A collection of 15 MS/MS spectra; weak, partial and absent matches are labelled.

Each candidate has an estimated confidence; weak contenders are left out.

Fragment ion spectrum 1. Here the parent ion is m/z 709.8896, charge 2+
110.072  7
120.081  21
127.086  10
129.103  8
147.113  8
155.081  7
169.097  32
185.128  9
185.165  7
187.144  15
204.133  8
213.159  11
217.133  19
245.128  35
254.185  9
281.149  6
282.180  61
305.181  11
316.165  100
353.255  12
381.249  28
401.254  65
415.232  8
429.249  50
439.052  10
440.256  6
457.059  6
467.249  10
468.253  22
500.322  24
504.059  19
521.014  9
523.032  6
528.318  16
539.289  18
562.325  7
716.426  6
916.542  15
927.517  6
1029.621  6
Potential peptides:
1. GPSM(+15.99)ISLAQVLTGK as its M+1 isotope	90%
Annotation: 127.09 is a2; 129.10 is y1-H2O; 147.11 is y1; 155.08 is b2; 204.13 is y2; 305.18 is y3; 716.43 is y7; 916.54 is y9; 1029.62 is y10

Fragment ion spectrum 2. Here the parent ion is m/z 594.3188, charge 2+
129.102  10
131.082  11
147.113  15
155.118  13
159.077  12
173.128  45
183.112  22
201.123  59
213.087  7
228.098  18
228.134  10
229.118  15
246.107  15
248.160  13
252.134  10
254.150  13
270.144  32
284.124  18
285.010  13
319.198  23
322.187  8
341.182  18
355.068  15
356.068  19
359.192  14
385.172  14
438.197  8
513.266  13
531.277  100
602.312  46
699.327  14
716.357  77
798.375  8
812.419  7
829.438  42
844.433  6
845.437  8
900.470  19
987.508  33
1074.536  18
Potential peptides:
1. LSSALNAPDATK	99%
Annotation: 129.10 is y1-H2O; 131.08 is int(SA-CO); 147.11 is y1; 159.08 is int(SA); 173.13 is a2; 183.11 is b2-H2O; 201.12 is b2; 213.09 is int(PD); 228.10 is int(SSA-H2O); 228.13 is int(LN); 246.11 is int(SSA); 248.16 is y2; 270.14 is b3-H2O; 284.12 is int(APD); 319.20 is y3; 341.18 is b4-H2O; 359.19 is b4; 385.17 is int(PDAT); 513.27 is y5-H2O; 531.28 is y5; 602.31 is y6; 699.33 is y7-NH3; 716.36 is y7; 812.42 is y8-NH3; 829.44 is y8; 900.47 is y9; 987.51 is y10; 1074.54 is y11

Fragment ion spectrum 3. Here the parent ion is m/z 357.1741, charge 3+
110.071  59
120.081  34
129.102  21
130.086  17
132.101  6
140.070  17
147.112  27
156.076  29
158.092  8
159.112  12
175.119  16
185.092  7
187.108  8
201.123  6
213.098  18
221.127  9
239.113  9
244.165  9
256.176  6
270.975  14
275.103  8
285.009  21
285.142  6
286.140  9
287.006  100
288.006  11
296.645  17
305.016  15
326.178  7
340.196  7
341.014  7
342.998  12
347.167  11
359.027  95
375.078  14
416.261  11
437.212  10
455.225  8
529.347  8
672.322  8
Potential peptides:
1. QTFTHEIGH	65%
2. QTFTHELGH	30%
Annotation for the leading candidate: 110.07 is imm. H; 120.08 is imm. F; 156.08 is y1; 213.10 is y2; 296.65 is y5²⁺; 326.18 is y3; 347.17 is y6²⁺; 437.21 is y4-H2O; 455.23 is y4

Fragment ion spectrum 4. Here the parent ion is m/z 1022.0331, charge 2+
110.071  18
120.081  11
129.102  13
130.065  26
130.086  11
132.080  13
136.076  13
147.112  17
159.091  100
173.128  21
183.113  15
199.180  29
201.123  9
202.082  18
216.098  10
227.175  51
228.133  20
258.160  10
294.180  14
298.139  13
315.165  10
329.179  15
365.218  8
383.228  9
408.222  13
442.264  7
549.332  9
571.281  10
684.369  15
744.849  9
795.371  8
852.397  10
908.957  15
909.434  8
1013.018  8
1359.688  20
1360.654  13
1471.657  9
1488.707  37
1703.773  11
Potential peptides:
1. ILINTPASQGGIGDLYNFK with a sodium ion in place of a proton (+21.982 Da) (unlocalised)	90%
Annotation: 120.08 is imm. F; 129.10 is y1-H2O; 130.09 is y1-NH3; 136.08 is imm. Y; 147.11 is y1; 199.18 is a2; 216.10 is int(NT); 227.18 is b2; 228.13 is int(IN); 294.18 is y2; 329.18 is int(INT); 408.22 is y3; 442.26 is int(LINT); 571.28 is y4; 684.37 is y5; 744.85 is y14²⁺; 795.37 is y15²⁺; 852.40 is y16²⁺; 908.96 is y17²⁺; 1013.02 is precursor-H2O²⁺; 1359.69 is b14; 1471.66 is y14-NH3; 1488.71 is y14; 1703.77 is y16

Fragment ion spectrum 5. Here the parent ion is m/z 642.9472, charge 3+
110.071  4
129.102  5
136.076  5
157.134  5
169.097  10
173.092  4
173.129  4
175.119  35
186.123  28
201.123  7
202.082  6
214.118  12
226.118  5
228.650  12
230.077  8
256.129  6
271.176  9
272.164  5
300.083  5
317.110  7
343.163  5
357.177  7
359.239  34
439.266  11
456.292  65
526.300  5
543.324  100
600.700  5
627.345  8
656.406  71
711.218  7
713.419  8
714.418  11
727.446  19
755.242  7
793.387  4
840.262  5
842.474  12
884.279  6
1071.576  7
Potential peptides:
1. ATASLEEESNDALSPAIR with an iron(III) ion in place of three protons (+52.911 Da) (unlocalised)	90%
Annotation: 169.10 is int(PA); 173.09 is b2; 173.13 is int(SL-CO); 175.12 is y1; 201.12 is int(SL); 202.08 is int(SN); 226.12 is b3-H2O; 228.65 is y4²⁺; 230.08 is int(ND); 256.13 is int(SPA); 271.18 is y2-NH3; 272.16 is y5²⁺; 317.11 is int(SND); 359.24 is y3; 439.27 is y4-NH3; 456.29 is y4; 526.30 is y5-NH3; 543.32 is y5; 656.41 is y6; 727.45 is y7; 755.24 is b7; 842.47 is y8; 884.28 is b8

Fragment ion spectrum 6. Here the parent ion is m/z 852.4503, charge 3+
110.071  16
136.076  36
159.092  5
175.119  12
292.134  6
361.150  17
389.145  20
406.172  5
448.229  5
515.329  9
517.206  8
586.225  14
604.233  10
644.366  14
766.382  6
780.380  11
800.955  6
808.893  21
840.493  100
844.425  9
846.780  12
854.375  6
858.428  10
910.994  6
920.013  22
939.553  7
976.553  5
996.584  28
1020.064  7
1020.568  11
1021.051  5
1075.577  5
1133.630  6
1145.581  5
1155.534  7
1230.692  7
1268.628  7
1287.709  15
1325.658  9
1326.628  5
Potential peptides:
1. AN(-17.03)GYQSLHTSLIGPHGVPVEVQIR	40%
2. ANGYQ(-17.03)SLHTSLIGPHGVPVEVQIR	30%
Annotation for the leading candidate: 110.07 is imm. H; 136.08 is imm. Y; 175.12 is y1; 361.15 is a4; 389.15 is b4; 515.33 is y4; 517.21 is b5; 586.23 is b6-H2O; 604.23 is b6; 644.37 is y5; 780.38 is b15²⁺; 800.96 is y15²⁺; 808.89 is b16²⁺; 840.49 is y7; 846.78 is precursor-NH3³⁺; 854.38 is b8; 858.43 is b17²⁺; 910.99 is y17-H2O²⁺; 920.01 is y17²⁺; 939.55 is y8; 976.55 is y18²⁺; 996.58 is y9; 1020.06 is y19²⁺; 1020.57 is y19²⁺ iso1; 1075.58 is y20-NH3²⁺; 1133.63 is y10; 1155.53 is b11; 1230.69 is y11; 1268.63 is b12; 1287.71 is y12; 1325.66 is b13

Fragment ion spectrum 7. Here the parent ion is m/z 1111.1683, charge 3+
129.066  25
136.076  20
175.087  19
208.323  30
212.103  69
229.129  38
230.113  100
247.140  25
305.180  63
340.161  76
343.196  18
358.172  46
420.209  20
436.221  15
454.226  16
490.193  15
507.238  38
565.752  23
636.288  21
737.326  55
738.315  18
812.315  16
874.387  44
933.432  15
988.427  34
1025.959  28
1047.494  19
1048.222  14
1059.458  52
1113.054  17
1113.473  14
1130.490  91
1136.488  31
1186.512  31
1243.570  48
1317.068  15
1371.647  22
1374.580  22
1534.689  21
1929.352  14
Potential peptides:
1. GATQINDM(+15.99)LTGYGQW(+15.99)EYQIAANHTESDGTK	70%
Annotation: 129.07 is b2; 136.08 is imm. Y; 212.10 is b3-H2O; 230.11 is b3; 305.18 is y3; 340.16 is b4-H2O; 343.20 is int(TQI); 358.17 is b4; 420.21 is y4; 454.23 is b5-NH3; 490.19 is int(INDM(+15.99)); 507.24 is y5; 565.75 is y11²⁺; 636.29 is y6; 737.33 is y7; 874.39 is y8; 933.43 is y16²⁺; 988.43 is y9; 1025.96 is y18²⁺; 1059.46 is y10; 1113.47 is y11-NH3; 1130.49 is y11; 1186.51 is y21²⁺; 1243.57 is y12; 1371.65 is y13; 1534.69 is y14

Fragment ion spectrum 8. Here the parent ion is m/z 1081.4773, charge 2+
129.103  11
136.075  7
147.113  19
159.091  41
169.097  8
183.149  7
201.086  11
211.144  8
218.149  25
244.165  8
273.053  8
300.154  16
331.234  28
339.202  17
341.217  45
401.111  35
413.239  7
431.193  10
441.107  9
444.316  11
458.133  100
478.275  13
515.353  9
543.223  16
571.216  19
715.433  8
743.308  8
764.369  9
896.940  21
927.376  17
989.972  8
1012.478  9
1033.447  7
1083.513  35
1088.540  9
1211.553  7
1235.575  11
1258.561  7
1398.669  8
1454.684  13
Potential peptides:
1. C(+39.99)EQGIENLM(+15.99)DEEAEAIIAK	40%
Annotation: 129.10 is y1-H2O; 147.11 is y1; 201.09 is int(EA); 218.15 is y2; 273.05 is b2; 300.15 is int(GIE); 331.23 is y3; 401.11 is b3; 441.11 is b4-NH3; 444.32 is y4; 458.13 is b4; 515.35 is y5; 543.22 is a5; 571.22 is b5; 715.43 is y7; 927.38 is b8; 1088.54 is y10; 1235.58 is y11

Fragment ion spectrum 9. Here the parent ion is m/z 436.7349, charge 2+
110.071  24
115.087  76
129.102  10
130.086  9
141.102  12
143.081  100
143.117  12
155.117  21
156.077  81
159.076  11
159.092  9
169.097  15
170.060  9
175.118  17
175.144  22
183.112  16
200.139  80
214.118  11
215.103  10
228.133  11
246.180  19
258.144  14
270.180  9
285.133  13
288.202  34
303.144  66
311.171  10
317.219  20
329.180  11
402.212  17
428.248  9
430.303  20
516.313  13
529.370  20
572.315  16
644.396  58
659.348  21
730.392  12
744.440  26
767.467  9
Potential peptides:
1. AAASGLVFH	99%
Annotation: 110.07 is imm. H; 115.09 is a2; 143.08 is b2; 156.08 is y1; 159.08 is int(AS); 214.12 is b3; 258.14 is int(SGL); 270.18 is int(GLV); 285.13 is y2-H2O; 303.14 is y2; 329.18 is int(ASGL); 402.21 is y3; 572.32 is y5; 659.35 is y6; 730.39 is y7

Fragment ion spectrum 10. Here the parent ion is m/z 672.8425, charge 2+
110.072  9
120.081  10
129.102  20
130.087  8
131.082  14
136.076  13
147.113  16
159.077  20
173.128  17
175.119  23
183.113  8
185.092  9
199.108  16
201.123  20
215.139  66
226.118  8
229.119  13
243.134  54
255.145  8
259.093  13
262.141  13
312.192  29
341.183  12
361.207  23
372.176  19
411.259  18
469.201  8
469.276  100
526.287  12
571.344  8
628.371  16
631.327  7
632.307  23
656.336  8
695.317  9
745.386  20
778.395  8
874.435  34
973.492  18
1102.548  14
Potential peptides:
1. IEEVELM(+31.99)PPQK	90%
Annotation: 129.10 is y1-H2O; 130.09 is y1-NH3; 147.11 is y1; 201.12 is int(EV-CO); 215.14 is a2; 226.12 is int(PQ); 229.12 is int(EV); 243.13 is b2; 259.09 is int(EE); 372.18 is b3; 469.28 is y4; 632.31 is y5; 745.39 is y6; 874.44 is y7; 973.49 is y8; 1102.55 is y9

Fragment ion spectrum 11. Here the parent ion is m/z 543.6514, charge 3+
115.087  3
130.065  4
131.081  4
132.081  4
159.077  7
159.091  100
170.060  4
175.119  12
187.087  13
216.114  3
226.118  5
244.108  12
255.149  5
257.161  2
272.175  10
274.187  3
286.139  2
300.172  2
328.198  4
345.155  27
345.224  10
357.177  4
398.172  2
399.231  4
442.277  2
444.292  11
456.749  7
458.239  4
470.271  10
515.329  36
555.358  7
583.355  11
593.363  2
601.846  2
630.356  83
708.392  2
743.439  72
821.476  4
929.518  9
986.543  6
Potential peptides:
1. RIEAIPQIDKYLK(+42.01)	35%
Annotation: 399.23 is b3; 442.28 is a4; 470.27 is b4; 555.36 is a5; 583.36 is b5; 593.36 is y4; 708.39 is y5; 821.48 is y6

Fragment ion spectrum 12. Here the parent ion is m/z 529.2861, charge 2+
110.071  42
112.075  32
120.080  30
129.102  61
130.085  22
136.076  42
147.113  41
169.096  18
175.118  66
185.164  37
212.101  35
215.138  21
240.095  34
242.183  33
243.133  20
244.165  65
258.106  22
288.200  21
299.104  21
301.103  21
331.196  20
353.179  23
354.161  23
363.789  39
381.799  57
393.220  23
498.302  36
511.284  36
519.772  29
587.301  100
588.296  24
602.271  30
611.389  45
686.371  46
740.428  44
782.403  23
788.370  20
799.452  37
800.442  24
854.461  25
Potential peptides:
1. QELVGHFAR as its M+1 isotope	99%
Annotation: 110.07 is imm. H; 120.08 is imm. F; 175.12 is y1; 240.10 is b2-H2O; 258.11 is b2; 353.18 is b3-H2O; 354.16 is b3-NH3; 393.22 is y3; 519.77 is precursor-H2O²⁺; 587.30 is y5; 686.37 is y6; 799.45 is y7

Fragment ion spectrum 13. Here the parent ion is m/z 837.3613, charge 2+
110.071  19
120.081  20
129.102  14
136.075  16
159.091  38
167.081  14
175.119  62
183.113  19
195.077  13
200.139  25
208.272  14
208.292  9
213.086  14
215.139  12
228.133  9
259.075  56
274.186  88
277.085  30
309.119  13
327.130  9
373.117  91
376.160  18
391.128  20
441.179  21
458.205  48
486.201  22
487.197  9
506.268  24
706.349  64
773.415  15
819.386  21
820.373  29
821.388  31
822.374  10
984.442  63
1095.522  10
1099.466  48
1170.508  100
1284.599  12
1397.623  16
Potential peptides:
1. EM(+15.99)NIADYDAELW(+31.99)R	90%
Annotation: 136.08 is imm. Y; 159.09 is imm. W; 175.12 is y1; 200.14 is int(NI-CO); 213.09 is b2-CH4SO; 228.13 is int(NI); 259.08 is b2-H2O; 277.09 is b2; 327.13 is b3-CH4SO; 373.12 is b3-H2O; 376.16 is y2-NH3; 391.13 is b3; 486.20 is b4-H2O; 506.27 is y3; 706.35 is y5; 821.39 is y6; 984.44 is y7; 1099.47 is y8; 1170.51 is y9; 1397.62 is y11

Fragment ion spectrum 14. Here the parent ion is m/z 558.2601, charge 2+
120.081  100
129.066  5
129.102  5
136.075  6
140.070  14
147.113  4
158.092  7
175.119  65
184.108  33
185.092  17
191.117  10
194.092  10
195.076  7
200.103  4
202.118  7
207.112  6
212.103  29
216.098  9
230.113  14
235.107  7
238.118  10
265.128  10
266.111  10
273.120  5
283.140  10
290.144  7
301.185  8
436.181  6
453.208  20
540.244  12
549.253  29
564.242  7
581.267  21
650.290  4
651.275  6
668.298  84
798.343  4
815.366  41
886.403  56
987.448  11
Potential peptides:
1. QTAFSQYDR	99%
Annotation: 120.08 is imm. F; 136.08 is imm. Y; 158.09 is y1-NH3; 175.12 is y1; 202.12 is a2; 207.11 is int(FS-CO); 212.10 is b2-H2O; 216.10 is int(SQ); 230.11 is b2; 235.11 is int(FS); 273.12 is y2-NH3; 283.14 is b3-H2O; 290.14 is y2; 436.18 is y3-NH3; 453.21 is y3; 549.25 is precursor-H2O²⁺; 564.24 is y4-NH3; 581.27 is y4; 650.29 is y5-H2O; 651.28 is y5-NH3; 668.30 is y5; 798.34 is y6-NH3; 815.37 is y6; 886.40 is y7; 987.45 is y8

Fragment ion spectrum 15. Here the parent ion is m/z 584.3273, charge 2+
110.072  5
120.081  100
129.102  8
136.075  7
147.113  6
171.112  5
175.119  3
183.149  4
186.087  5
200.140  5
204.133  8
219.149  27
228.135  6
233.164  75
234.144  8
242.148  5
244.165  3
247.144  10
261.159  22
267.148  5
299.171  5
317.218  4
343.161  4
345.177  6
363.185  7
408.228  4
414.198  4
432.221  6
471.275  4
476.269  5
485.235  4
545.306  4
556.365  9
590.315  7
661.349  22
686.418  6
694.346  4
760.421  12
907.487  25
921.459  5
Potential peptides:
1. FIFVANIESK	99%
Annotation: 120.08 is imm. F; 129.10 is y1-H2O; 147.11 is y1; 171.11 is int(VA); 186.09 is int(AN); 200.14 is int(NI-CO); 219.15 is int(FV-CO); 228.14 is int(NI); 233.16 is a2; 234.14 is y2; 247.14 is int(FV); 261.16 is b2; 299.17 is int(ANI); 345.18 is y3-H2O; 363.19 is y3; 408.23 is b3; 432.22 is int(FVAN); 476.27 is y4; 590.32 is y5; 661.35 is y6; 760.42 is y7; 907.49 is y8

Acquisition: Protease used: trypsin. MS instrument: Q Exactive | fragmentation: HCD.